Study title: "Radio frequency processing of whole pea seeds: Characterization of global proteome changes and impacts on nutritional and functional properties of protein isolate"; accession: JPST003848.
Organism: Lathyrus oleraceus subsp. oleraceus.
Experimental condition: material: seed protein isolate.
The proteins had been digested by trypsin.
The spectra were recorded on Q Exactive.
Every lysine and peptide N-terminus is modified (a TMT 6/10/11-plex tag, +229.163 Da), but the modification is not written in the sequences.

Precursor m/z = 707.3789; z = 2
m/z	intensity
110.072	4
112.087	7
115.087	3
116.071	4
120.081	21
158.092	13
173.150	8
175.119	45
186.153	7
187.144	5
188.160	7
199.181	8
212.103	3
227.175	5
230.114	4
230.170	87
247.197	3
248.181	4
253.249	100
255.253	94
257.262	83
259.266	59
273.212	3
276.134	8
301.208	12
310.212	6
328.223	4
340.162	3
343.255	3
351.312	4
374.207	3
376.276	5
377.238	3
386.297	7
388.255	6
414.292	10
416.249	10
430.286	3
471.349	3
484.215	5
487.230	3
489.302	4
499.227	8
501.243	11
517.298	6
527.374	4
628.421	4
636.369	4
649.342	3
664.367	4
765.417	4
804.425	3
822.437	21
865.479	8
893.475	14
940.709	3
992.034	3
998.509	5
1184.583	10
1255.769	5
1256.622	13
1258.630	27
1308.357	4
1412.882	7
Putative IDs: {"WTFTGAFQAR": 0.99}
PTMs: only the fixed ones | Calculated mass: 1412.7404 Da | Error: +2.0 ppm | Explained intensity: 31% | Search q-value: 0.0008 | Protein match: Pyruvate kinase (KIW84_064783, A0A9D5A6L6) | Position in protein: 449-458 | Taxon: Pisum sativum | Measured neutral mass: 1412.743 Da
Marked peaks: [(230.17, "whole tag"), (175.12, "y1"), (822.44, "b5"), (120.08, "imm(F)"), (893.48, "b6"), (158.09, "y1-NH3"), (416.25, "b1"), (865.48, "a6"), (112.09, "imm(R-NH3)"), (388.26, "a1"), (517.30, "b2"), (998.51, "y9"), (765.42, "b4"), (636.37, "a3"), (489.30, "a2"), (664.37, "b3"), (804.43, "b5-H2O"), (649.34, "y6")]